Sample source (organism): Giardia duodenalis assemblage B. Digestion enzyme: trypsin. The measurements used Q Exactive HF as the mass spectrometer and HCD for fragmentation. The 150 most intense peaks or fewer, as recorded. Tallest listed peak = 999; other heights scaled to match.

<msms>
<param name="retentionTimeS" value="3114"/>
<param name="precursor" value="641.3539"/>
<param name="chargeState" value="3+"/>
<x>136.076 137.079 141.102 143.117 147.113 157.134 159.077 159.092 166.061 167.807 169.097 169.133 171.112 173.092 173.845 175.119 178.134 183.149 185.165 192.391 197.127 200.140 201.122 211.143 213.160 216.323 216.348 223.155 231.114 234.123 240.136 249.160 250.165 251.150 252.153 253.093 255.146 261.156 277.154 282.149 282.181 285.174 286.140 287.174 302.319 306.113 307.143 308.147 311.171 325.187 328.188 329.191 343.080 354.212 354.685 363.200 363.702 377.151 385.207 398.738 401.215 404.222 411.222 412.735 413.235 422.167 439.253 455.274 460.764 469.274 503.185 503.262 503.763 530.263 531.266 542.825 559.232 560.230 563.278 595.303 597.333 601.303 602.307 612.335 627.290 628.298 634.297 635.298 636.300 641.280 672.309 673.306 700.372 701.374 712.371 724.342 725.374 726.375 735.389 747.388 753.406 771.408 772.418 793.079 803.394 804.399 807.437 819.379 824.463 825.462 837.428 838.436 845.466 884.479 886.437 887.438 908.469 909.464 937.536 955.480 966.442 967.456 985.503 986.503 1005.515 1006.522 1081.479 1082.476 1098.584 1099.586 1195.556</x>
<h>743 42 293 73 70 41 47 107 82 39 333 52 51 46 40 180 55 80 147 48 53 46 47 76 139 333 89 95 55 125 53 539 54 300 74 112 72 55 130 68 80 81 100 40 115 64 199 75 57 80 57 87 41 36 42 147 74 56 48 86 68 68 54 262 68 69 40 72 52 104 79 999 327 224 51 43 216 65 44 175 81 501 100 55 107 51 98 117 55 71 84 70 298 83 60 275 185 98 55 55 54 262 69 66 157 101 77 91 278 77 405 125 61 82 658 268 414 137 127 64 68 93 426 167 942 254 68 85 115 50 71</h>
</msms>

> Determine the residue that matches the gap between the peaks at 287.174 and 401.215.
The difference is 114.041, which corresponds to asparagine (N), residue mass 114.043.

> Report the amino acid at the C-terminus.
R (arginine).

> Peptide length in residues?
The peptide is 19 residues long.

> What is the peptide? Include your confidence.
1) TGKNPVQVLVDAVANSGPR	very high

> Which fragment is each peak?
y1+ +R 175.119, y3+ +GP 329.191, y5+ +NS 530.263, y6+ +A 601.303, y7+ +V 700.372, y8+ +A 771.408, y9+ +D 886.437, y10+ +V 985.503, y11+ +L 1098.584, b2+ +TG 159.077, b3+ +K 287.174, b4+ +N 401.215, b6+ +PV 597.333, b7++ +Q 363.200, b8+ +V 824.463, b8++ 412.735, b9+ +L 937.536, b9++ 469.274, y2-NH3+ 255.146, y8-H2O+ 753.406, b7-NH3++ 354.685, b8-NH3+ 807.437, b8-NH3++ 404.222, b9-NH3++ 460.764, int(VDA) 286.140, int(NPV) 311.171, int(PVQ) 325.187, int(LVD) 328.188, int(VDAV) 385.207, b7++ iso1 363.702, b8++ iso1 413.235, y5+ iso1 531.266, y6+ iso1 602.307, y7+ iso1 701.374, y8+ iso1 772.418, b8+ iso1 825.462, y9+ iso1 887.438, y10+ iso1 986.503, y11+ iso1 1099.586

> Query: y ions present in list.
y1, y3, y5, y6, y7, y8, y9, y10 and y11.

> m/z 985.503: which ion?
What appears at m/z 985.503 is y10+, namely the last 10 residues (VDAVANSGPR), charge 1+.